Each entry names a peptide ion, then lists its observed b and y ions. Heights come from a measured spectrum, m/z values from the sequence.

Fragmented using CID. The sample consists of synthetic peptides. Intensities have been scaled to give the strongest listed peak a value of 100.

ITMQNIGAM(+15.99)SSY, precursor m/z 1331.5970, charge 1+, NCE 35
```text
474.238 (5) [b4]
503.181 (9) [y4]
574.218 (7) [y5]
588.281 (33) [b5]
631.239 (36) [y6]
701.365 (95) [b6]
744.323 (100) [y7]
758.387 (18) [b7]
829.424 (53) [b8]
858.366 (84) [y8]
976.459 (97) [b9]
986.425 (36) [y9]
1063.491 (66) [b10]
1117.465 (62) [y10]
1150.523 (94) [b11]
1218.513 (7) [y11]
```

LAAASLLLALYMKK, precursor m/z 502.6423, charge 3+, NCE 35
```text
147.113 (1) [y1]
185.128 (6) [b2]
203.628 (1) [y3++]
256.166 (1) [b3]
275.208 (1) [y2]
285.159 (1) [y4++]
327.203 (1) [b4]
341.701 (1) [y5++]
377.220 (1) [y6++]
406.248 (1) [y3]
414.235 (1) [b5]
490.304 (1) [y8++]
546.846 (1) [y9++]
569.312 (1) [y4]
590.362 (5) [y10++]
625.881 (8) [y11++]
640.403 (1) [b7]
661.399 (100) [y12++]
680.407 (1) [b13++]
682.396 (1) [y5]
696.918 (28) [y13++]
753.433 (1) [y6]
753.487 (1) [b8]
824.524 (1) [b9]
866.517 (1) [y7]
937.608 (1) [b10]
979.601 (1) [y8]
1092.685 (1) [y9]
1100.671 (1) [b11]
1179.717 (1) [y10]
1250.754 (1) [y11]
1359.807 (1) [b13]
```

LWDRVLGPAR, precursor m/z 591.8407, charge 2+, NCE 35
```text
175.119 (11) [y1]
246.156 (1) [y2]
257.161 (1) [y5++]
300.171 (8) [b2]
343.209 (6) [y3]
384.746 (100) [y7++]
392.229 (1) [b6++]
400.230 (35) [y4]
415.198 (3) [b3]
420.740 (1) [b7++]
442.259 (12) [y8++]
504.785 (3) [b9++]
513.314 (35) [y5]
535.299 (5) [y9++]
571.299 (25) [b4]
612.383 (38) [y6]
670.367 (9) [b5]
768.484 (1) [y7]
783.451 (38) [b6]
840.473 (20) [b7]
883.511 (1) [y8]
937.525 (2) [b8]
1008.562 (35) [b9]
1069.590 (1) [y9]
```

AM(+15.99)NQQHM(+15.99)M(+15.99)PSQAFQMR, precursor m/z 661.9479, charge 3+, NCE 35
```text
219.080 (3) [b2]
291.147 (1) [y4++]
306.159 (4) [y2]
333.123 (3) [b3]
434.211 (5) [y7++]
434.218 (5) [y3]
437.171 (3) [b7++]
461.181 (7) [b4]
482.737 (12) [y8++]
510.688 (14) [b8++]
556.255 (6) [y9++]
559.215 (7) [b9++]
581.286 (17) [y4]
589.240 (8) [b5]
602.731 (15) [b10++]
629.773 (27) [y10++]
652.324 (100) [y5]
698.302 (8) [y11++]
702.279 (9) [b12++]
726.299 (5) [b6]
762.331 (9) [y12++]
775.813 (3) [b13++]
780.382 (16) [y6]
826.361 (8) [y13++]
867.414 (2) [y7]
873.334 (3) [b7]
883.382 (67) [y14++]
905.362 (3) [b15++]
964.467 (19) [y8]
1020.370 (5) [b8]
1111.502 (3) [y9]
1204.454 (1) [b10]
1258.538 (1) [y10]
```

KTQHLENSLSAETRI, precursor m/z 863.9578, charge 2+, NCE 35
```text
288.203 (4) [y2]
358.208 (3) [b3]
389.251 (37) [y3]
395.227 (1) [y7++]
426.222 (1) [b7++]
495.267 (14) [b4]
518.293 (11) [y4]
526.280 (1) [b9++]
560.286 (1) [y10++]
589.330 (15) [y5]
605.315 (3) [b11++]
608.352 (19) [b5]
669.836 (1) [b12++]
676.362 (50) [y6]
685.357 (24) [y12++]
720.360 (5) [b13++]
737.394 (20) [b6]
749.386 (6) [y13++]
789.446 (30) [y7]
798.410 (45) [b14++]
799.910 (48) [y14++]
851.437 (7) [b7]
876.479 (28) [y8]
938.469 (5) [b8]
990.521 (64) [y9]
1051.553 (16) [b9]
1119.564 (100) [y10]
1138.585 (8) [b10]
1209.622 (8) [b11]
1232.648 (65) [y11]
1338.665 (32) [b12]
1369.707 (46) [y12]
1439.713 (2) [b13]
1497.766 (9) [y13]
1598.813 (4) [y14]
```

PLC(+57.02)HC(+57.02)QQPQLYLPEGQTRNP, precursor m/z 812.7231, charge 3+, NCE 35
```text
230.114 (1) [y2]
244.135 (1) [y4++]
308.164 (1) [y5++]
371.175 (1) [b3]
386.215 (1) [y3]
401.196 (3) [y7++]
449.723 (11) [y8++]
487.262 (4) [y4]
506.265 (4) [y9++]
508.234 (2) [b4]
511.221 (8) [b8++]
575.250 (11) [b9++]
615.321 (5) [y5]
631.792 (19) [b10++]
644.338 (3) [y11++]
668.264 (3) [b5]
672.342 (7) [y6]
708.367 (4) [y12++]
713.324 (41) [b11++]
756.894 (16) [y13++]
769.866 (100) [b12++]
796.323 (14) [b6]
801.385 (7) [y7]
818.392 (1) [b13++]
882.913 (3) [b14++]
898.438 (70) [y8]
911.424 (4) [b15++]
924.381 (10) [b7]
964.968 (2) [y16++]
975.453 (5) [b16++]
1011.522 (11) [y9]
1021.434 (2) [b8]
1033.497 (2) [y17++]
1149.493 (1) [b9]
1161.049 (4) [b19++]
1170.055 (1) [y19++]
1174.585 (6) [y10]
1262.577 (1) [b10]
1287.669 (2) [y11]
1415.728 (1) [y12]
1425.640 (1) [b11]
1512.781 (1) [y13]
1538.724 (5) [b12]
```

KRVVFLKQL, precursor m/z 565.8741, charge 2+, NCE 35
```text
242.174 (20) [b4++]
251.173 (1) [y4++]
260.160 (8) [y2]
285.203 (1) [b2]
315.708 (1) [b5++]
372.250 (11) [b6++]
374.242 (1) [y6++]
384.272 (1) [b3]
388.255 (6) [y3]
436.297 (19) [b7++]
483.340 (13) [b4]
500.327 (100) [b8++]
501.340 (36) [y4]
501.827 (5) [y8++]
630.409 (10) [b5]
648.408 (3) [y5]
743.493 (20) [b6]
747.476 (1) [y6]
846.545 (1) [y7]
871.588 (60) [b7]
999.646 (2) [b8]
1002.646 (1) [y8]
```

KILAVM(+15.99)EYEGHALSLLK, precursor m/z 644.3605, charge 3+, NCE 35
```text
187.144 (1) [y3++]
242.186 (3) [b2]
260.197 (4) [y2]
263.192 (1) [b5++]
287.202 (1) [y5++]
355.270 (4) [b3]
373.281 (3) [y3]
391.250 (5) [y7++]
401.231 (2) [b7++]
419.761 (5) [y8++]
426.307 (3) [b4]
460.313 (6) [y4]
484.282 (3) [y9++]
525.376 (10) [b5]
547.284 (7) [b9++]
565.814 (13) [y10++]
573.397 (11) [y5]
575.794 (4) [b10++]
630.335 (9) [y11++]
672.411 (5) [b6]
679.842 (6) [b12++]
703.853 (13) [y12++]
736.384 (5) [b13++]
753.387 (16) [y13++]
779.900 (8) [b14++]
781.493 (7) [y7]
788.906 (23) [y14++]
801.454 (7) [b7]
836.442 (29) [b15++]
838.515 (11) [y8]
845.448 (100) [y15++]
892.984 (12) [b16++]
901.990 (87) [y16++]
964.517 (2) [b8]
967.557 (8) [y9]
1093.560 (3) [b9]
1130.620 (5) [y10]
1150.581 (2) [b10]
1259.663 (2) [y11]
1406.698 (1) [y12]
1576.804 (1) [y14]
```

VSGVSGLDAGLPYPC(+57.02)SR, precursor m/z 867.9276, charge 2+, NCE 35
```text
244.129 (1) [b3]
262.151 (1) [y2]
343.198 (1) [b4]
422.182 (1) [y3]
430.230 (1) [b5]
475.232 (1) [y8++]
487.251 (1) [b6]
519.234 (43) [y4]
568.264 (1) [y10++]
600.335 (4) [b7]
653.316 (1) [y12++]
682.298 (3) [y5]
696.832 (1) [y13++]
715.362 (6) [b8]
746.367 (1) [y14++]
774.877 (3) [y15++]
779.350 (100) [y6]
786.399 (7) [b9]
818.393 (1) [y16++]
843.421 (6) [b10]
892.435 (9) [y7]
949.456 (20) [y8]
956.505 (41) [b11]
1020.493 (12) [y9]
1053.557 (1) [b12]
1135.520 (14) [y10]
1216.621 (23) [b13]
1248.604 (2) [y11]
1305.626 (6) [y12]
1313.674 (1) [b14]
1392.658 (7) [y13]
1473.704 (1) [b15]
1491.726 (1) [y14]
1548.748 (1) [y15]
1560.736 (1) [b16]
1635.780 (1) [y16]
```